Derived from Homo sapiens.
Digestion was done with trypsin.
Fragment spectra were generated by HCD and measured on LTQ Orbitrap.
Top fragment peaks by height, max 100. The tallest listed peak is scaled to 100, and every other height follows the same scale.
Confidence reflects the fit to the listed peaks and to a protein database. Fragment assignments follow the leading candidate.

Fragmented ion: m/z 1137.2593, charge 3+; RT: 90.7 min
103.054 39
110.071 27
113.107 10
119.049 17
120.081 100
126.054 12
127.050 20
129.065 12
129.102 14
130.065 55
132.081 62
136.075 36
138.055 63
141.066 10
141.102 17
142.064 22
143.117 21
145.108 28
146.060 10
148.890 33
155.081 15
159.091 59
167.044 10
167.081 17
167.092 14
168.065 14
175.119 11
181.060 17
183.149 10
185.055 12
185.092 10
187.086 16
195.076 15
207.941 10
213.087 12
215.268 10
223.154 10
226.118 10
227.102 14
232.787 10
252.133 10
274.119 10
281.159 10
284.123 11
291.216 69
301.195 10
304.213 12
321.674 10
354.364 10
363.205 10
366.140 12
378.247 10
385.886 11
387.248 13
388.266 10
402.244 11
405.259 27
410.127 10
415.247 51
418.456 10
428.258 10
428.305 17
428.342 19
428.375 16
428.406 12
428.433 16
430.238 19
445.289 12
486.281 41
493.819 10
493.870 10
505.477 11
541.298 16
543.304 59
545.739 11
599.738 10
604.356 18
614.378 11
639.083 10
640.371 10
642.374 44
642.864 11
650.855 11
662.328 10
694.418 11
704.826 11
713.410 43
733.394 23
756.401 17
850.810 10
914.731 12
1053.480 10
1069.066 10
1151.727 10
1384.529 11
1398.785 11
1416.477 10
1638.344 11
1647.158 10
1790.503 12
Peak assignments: 291.216: y1 +K(+144.10), 405.259: y2 +N, 604.356: y4 +AQ, 733.394: y5 +E, 642.864: y10++, 415.247: b3 +(+144.10)-AAQ, 486.281: b4 +A, 543.304: b5 +G, 642.374: b6 +V, 713.410: b7 +A, 387.248: a3, 614.378: a6, 110.071: Imm-H, 159.091: Imm-W
Suggested sequence: (+144.10)-AAQAGVAVGDWVLSIDGENAGSLTHIEAQNK(+144.10) (good, 90%)
Modified residues: an iTRAQ 4-plex tag on the N-terminus and an iTRAQ 4-plex tag on K31
Calculated mass: 3408.7517 Da
Error: +1.3 ppm
Share of listed intensity explained: 27%
Protein: PDZ and LIM domain protein 7 (PDLIM7, Q9NR12)
Order taken from the database: A1-Q3, V8-G21, S22-I26, A28-Q29